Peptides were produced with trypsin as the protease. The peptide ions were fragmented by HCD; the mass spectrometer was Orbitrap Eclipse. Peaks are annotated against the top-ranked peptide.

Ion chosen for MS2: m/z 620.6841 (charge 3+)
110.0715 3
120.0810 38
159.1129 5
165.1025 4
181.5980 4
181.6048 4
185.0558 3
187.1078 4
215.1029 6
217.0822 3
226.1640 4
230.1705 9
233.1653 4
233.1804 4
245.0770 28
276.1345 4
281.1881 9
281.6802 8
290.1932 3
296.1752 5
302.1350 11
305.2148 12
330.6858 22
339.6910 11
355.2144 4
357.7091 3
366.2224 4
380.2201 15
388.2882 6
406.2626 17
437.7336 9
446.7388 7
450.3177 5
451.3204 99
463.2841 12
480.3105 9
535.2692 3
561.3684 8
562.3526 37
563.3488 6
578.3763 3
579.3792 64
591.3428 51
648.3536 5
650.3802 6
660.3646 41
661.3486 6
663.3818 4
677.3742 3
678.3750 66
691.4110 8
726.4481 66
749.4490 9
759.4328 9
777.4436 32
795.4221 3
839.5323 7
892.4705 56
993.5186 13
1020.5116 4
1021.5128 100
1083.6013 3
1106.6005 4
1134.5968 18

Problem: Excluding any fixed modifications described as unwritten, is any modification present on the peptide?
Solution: Yes. To report: a TMTpro tag on the N-terminus and a TMTpro tag on K11.

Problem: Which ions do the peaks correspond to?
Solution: y1 +K(+304.21) 451.3204; y1++ 226.1640; y2 +Q 579.3792; y2++ 290.1932; y3 +F 726.4481; y4 +L 839.5323; y6 +DE 1083.6013; b1 +(+304.21)-T 406.2626; b2 +G 463.2841; b3 +Q 591.3428; b4 +S 678.3750; b5 +V 777.4436; b6 +D 892.4705; b7 +E 1021.5128; b8 +L 1134.5968; y2-H2O 561.3684; y2-NH3 562.3526; y2-NH3++ 281.6802; y3-NH3++ 355.2144; b4-H2O 660.3646; b4-NH3 661.3486; b5-H2O 759.4328; a3 563.3488; a4 650.3802; a5 749.4490; a7 993.5186; a8 1106.6005; internal SV-CO 159.1129; internal SV 187.1078; internal VD 215.1029; internal DE-CO 217.0822; internal DE 245.0770; internal FQ 276.1345; internal SVD 302.1350; Imm-F 120.0810; whole tag 305.2148

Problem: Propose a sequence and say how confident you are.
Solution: (+304.21)-TGQSVDELFQK(+304.21)
Probability correct: 0.99